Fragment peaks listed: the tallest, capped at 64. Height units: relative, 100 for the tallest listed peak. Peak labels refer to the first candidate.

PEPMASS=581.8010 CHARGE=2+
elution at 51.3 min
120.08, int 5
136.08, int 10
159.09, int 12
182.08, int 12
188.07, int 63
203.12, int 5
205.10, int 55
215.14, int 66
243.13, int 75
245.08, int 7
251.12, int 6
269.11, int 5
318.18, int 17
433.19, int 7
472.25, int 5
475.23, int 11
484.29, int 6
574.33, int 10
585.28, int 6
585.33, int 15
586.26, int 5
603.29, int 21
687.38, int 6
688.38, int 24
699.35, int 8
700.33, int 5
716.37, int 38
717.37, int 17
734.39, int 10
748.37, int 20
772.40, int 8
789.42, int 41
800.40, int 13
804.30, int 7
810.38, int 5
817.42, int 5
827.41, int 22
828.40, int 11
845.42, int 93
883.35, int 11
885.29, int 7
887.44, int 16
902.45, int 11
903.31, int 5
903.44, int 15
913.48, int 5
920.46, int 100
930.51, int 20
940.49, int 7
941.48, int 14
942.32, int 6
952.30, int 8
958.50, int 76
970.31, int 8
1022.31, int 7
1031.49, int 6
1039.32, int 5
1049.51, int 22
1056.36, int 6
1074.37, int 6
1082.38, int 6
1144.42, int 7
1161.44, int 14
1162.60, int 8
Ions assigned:
* 205.10 = y1 +W
* 318.18 = y2 +L
* 574.33 = y4 +KQ
* 688.38 = y5 +N
* 789.42 = y6 +T
* 920.46 = y7 +M
* 1049.51 = y8 +E
* 243.13 = b2 +LE
* 845.42 = b7
* 958.50 = b8 +L
* 772.40 = y6-NH3
* 902.45 = y7-H2O
* 903.44 = y7-NH3
* 1031.49 = y8-H2O
* 699.35 = b6-H2O
* 700.33 = b6-NH3
* 827.41 = b7-H2O
* 828.40 = b7-NH3
* 940.49 = b8-H2O
* 941.48 = b8-NH3
* 215.14 = a2
* 817.42 = a7
* 930.51 = a8
* 1162.60 = p
* 472.25 = internal TNKQ
* 475.23 = internal MTNK
* 484.29 = internal NKQL
* 159.09 = imm W
Sequences that fit:
* LEMTNKQLW, confident
Formula: C52H83N13O15S
Backbone bonds with an ion: 7 of 8
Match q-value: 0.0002
Taxon: Homo sapiens
Observed mass: 1161.587 Da

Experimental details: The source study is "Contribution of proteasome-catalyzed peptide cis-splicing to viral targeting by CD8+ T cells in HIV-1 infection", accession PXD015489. Sample species: Homo sapiens. Undigested sample; no protease applied. Recorded on Orbitrap Fusion Lumos.